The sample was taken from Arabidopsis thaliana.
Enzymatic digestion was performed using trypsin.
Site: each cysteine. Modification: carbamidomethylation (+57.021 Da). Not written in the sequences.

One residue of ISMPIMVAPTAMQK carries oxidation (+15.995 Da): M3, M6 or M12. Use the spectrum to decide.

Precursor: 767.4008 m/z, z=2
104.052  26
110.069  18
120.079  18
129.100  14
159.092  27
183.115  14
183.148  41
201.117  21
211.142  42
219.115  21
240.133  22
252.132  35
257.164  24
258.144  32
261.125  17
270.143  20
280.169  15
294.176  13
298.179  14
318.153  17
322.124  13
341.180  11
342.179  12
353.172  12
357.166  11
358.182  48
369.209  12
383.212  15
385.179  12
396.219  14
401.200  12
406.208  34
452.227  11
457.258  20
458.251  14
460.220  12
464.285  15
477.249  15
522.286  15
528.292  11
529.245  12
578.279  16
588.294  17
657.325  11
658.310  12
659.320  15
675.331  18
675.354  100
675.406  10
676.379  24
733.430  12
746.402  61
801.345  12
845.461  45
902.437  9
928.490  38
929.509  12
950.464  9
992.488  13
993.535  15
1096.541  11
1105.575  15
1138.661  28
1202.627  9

The ions y(9) at 992.488, y(10) at 1105.575 and y(11) at 1202.627 fit M6 and not M3. The ions y(3) at 406.208, y(6) at 675.354 and y(8) at 845.461 fit M6 and not M12. The modified residue is M6: ISMPIM[Oxidation]VAPTAMQK.

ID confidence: very strong
Explained peaks: imm(M) at 104.052 | b(2)-H2O at 183.115 | internal-APT-H2O at 252.132 | y(2)-NH3 at 258.144 | internal-APT at 270.143 | internal-APTA at 341.180 | internal-PIM[Oxidation] at 358.182 | y(3) at 406.208 | y(4)-NH3 at 460.220 | y(4) at 477.249 | internal-PTAMQ at 529.245 | y(6) at 675.354 | y(8) at 845.461 | y(9)-CH4SO at 928.490 | y(9) at 992.488 | y(10) at 1105.575 | y(11) at 1202.627